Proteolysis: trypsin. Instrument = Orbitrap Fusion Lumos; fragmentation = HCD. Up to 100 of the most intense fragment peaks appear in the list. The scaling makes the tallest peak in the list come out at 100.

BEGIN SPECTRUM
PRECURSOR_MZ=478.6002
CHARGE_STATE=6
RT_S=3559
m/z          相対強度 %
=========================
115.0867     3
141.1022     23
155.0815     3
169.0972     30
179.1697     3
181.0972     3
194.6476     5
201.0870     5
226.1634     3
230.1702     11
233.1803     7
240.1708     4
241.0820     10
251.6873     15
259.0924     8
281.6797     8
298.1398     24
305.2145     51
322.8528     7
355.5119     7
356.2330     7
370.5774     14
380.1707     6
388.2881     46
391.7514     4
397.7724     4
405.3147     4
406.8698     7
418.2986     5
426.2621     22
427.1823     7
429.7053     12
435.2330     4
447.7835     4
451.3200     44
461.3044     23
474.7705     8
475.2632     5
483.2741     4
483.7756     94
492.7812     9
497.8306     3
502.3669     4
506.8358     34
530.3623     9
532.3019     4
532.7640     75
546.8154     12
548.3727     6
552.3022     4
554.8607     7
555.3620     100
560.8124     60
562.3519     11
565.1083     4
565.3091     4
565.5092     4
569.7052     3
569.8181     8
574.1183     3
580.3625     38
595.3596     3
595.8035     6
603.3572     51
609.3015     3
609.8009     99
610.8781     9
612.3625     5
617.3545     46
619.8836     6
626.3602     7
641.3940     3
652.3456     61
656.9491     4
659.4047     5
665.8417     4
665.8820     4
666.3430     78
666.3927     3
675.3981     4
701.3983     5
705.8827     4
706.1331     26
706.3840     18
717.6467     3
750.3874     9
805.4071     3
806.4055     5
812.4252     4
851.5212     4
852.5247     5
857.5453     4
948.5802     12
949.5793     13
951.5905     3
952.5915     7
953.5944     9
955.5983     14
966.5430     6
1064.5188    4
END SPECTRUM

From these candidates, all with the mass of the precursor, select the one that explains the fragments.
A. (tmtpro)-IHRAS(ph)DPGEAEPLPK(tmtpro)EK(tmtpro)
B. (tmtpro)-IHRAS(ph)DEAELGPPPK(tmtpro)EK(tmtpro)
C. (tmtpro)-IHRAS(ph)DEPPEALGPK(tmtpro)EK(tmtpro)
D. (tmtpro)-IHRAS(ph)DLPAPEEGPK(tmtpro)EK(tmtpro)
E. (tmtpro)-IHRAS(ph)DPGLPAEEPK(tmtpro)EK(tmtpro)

Best fit: E
Matched b and y ion counts: 14 for A, 12 for B, 12 for C, 12 for D and 17 for E.

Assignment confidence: confident
Ion assignments: y1 451.3200 | y1^2+ 226.1634 | y2 580.3625 | y3^2+ 506.8358 | y4^3+ 370.5774 | y5^2+ 619.8836 | b1 418.2986 | b2 555.3620 | b3^2+ 356.2330 | b4^2+ 391.7514 | b6 1064.5188 | b6^2+ 532.7640 | b6^3+ 355.5119 | b8^2+ 609.8009 | b8^3+ 406.8698 | b9^2+ 666.3430 | b11^2+ 750.3874 | y2-H2O 562.3519 | y2-H2O^2+ 281.6797 | y3-H2O^2+ 497.8306 | y5-H2O^2+ 610.8781 | y6-H2O^2+ 675.3981 | b5-H3PO4 851.5212 | b5-H3PO4^2+ 426.2621 | b6-H3PO4 966.5430 | b6-H3PO4^2+ 483.7756 | b7-H3PO4^2+ 532.3019 | b8-H3PO4^2+ 560.8124 | b9-H3PO4^2+ 617.3545 | b10-H3PO4^2+ 665.8820 | b11-H3PO4^2+ 701.3983 | precursor^5+ 574.1183 | internal PA-CO 141.1022 | internal PG 155.0815 | internal PA 169.0972 | internal AE 201.0870 | internal EE-H2O 241.0820 | internal EE 259.0924 | internal PAE 298.1398 | internal PAEE 427.1823 | internal PK(tmtpro)-CO 502.3669 | internal PK(tmtpro) 530.3623 | internal EPK(tmtpro)-H2O 641.3940 | internal EPK(tmtpro) 659.4047 | intact tag 305.2145